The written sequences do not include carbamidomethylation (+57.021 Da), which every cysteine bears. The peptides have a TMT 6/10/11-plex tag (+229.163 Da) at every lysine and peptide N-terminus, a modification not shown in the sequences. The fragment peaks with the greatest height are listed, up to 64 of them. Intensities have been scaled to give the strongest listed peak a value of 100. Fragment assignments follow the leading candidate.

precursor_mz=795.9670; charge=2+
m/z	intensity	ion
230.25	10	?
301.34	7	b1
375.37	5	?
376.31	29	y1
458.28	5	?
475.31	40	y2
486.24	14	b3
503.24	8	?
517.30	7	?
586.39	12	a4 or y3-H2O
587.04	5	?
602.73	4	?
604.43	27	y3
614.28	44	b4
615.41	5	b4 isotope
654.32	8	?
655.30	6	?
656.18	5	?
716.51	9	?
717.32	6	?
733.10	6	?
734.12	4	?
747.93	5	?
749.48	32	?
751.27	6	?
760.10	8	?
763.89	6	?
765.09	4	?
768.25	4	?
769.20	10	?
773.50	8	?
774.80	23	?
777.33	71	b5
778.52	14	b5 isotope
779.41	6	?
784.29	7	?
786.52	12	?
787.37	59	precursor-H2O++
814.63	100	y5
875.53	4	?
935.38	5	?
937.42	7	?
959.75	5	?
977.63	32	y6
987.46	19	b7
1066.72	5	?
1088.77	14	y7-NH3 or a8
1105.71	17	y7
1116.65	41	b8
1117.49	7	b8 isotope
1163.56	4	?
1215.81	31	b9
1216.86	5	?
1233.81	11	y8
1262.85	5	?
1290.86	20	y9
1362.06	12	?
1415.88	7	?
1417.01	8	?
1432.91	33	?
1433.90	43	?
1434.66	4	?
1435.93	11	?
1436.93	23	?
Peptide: AGQQYPIEVK (prob. 99%)
Elemental formula: C67[13C]8H121N15[15N]2O20
Theoretical neutral mass: 1589.9183 Da
Explained intensity: 60%
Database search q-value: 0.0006
Organism: Paratrimastix pyriformis
Specificity: one end was not made by the enzyme
Order not shown by the fragments: P6-I7

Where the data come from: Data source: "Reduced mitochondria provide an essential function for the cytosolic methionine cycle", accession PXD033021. Sample from Paratrimastix pyriformis. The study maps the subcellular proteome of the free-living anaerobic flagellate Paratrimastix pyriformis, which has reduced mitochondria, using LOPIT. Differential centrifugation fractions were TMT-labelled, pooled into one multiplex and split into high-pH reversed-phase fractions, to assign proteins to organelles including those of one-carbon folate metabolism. Sample conditions: material: cells; tmt channels: differential centrifugation subcellular fractions (LOPIT). Digestion: trypsin. Instrument: Orbitrap Fusion (fragmentation by CID). Low-resolution MS/MS; allow 0.5 m/z on fragment masses.